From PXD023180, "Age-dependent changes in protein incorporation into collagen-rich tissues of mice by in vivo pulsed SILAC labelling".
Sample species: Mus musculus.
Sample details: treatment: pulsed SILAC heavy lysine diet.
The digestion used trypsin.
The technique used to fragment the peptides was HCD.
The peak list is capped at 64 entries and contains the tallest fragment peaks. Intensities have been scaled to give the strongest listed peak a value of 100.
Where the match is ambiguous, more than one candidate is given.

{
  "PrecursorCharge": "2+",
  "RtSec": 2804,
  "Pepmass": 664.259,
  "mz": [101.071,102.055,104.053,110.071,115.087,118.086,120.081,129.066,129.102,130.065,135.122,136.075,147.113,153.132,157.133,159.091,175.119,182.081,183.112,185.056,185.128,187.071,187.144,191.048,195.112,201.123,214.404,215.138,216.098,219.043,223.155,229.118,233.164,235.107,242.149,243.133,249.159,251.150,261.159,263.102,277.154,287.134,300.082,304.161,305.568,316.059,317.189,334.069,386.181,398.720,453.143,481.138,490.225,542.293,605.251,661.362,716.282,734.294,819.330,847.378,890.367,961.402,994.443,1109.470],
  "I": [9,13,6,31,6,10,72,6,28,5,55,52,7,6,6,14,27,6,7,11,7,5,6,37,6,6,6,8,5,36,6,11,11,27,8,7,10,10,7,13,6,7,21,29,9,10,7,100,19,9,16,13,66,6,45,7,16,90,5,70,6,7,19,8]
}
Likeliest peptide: DCDFLEDGEER
How sure: very strong, 99%
Mods: none
Chemical formula: C53H78N14O24S
Monoisotopic mass: 1326.5034 Da
Intensity explained: 63%
Protein's organism: Mus musculus
Measured neutral mass: 1326.503 Da
Order taken from the database: D1-C2, G8-E9
What each peak is: {"imm(E)": 102.055, "imm(F)": 120.081, "y1+": 175.119, "GE internal": 187.071, "a2+": 191.048, "LE-CO internal": 215.138, "b2+": 219.043, "FL-CO internal": 233.164, "DF-CO internal": 235.107, "LE internal": 243.133, "FL internal": 261.159, "DF internal": 263.102, "y2-NH3+": 287.134, "y2+": 304.161, "b3-H2O+": 316.059, "b3+": 334.069, "a4+": 453.143, "b4+": 481.138, "y4+": 490.225, "y5+": 605.251, "y6-H2O+": 716.282, "y6+": 734.294, "y7+": 847.378, "y8+": 994.443, "y9+": 1109.470}